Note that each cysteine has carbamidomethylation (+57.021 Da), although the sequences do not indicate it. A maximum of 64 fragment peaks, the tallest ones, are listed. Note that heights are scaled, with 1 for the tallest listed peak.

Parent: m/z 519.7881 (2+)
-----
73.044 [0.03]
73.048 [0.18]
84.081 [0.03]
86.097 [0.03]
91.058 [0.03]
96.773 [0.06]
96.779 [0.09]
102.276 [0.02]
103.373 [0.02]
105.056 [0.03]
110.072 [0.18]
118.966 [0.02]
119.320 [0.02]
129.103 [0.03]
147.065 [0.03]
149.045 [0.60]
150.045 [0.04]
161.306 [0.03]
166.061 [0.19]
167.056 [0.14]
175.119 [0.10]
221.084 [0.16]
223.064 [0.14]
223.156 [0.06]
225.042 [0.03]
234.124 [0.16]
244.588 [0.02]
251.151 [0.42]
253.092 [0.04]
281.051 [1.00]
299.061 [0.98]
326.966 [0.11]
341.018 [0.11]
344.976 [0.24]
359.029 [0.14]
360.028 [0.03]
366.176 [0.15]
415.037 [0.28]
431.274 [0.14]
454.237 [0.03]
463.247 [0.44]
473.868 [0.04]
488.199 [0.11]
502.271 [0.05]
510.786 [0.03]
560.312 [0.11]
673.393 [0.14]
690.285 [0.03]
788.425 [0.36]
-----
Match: LHDLEGAKR [99%]
Mods: none
Precursor mass error: -0.1 ppm
Explained intensity: 30%
Backbone bonds with an ion: 6 of 8
Taxon: Bacillus subtilis
Stretches of unproven order: G6-K8
Annotation:
ion	m/z
K-17 immonium	84.081
L/I immonium	86.097
H immonium	110.072
y1	175.119
a2	223.156
b2	251.151
b3	366.176
y4	431.274
y8-18^2	454.237
y8^2	463.247
precursor-18^2	510.786
y5	560.312
y6	673.393
y7	788.425

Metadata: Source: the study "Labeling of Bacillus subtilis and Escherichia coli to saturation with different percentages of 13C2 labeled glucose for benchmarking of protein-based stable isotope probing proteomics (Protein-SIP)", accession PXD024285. Species in the dataset: Escherichia coli and Bacillus subtilis subsp. subtilis 6051-HGW. Sample conditions: strain: ATCC 6051; material: cells; medium: Bacillus minimal medium with glucose; treatment: glucose-2-13C labeling; dose: 0% 13C2 glucose (natural abundance). The proteins had been digested by trypsin. MS2 spectra: HCD, acquired on Q Exactive Plus.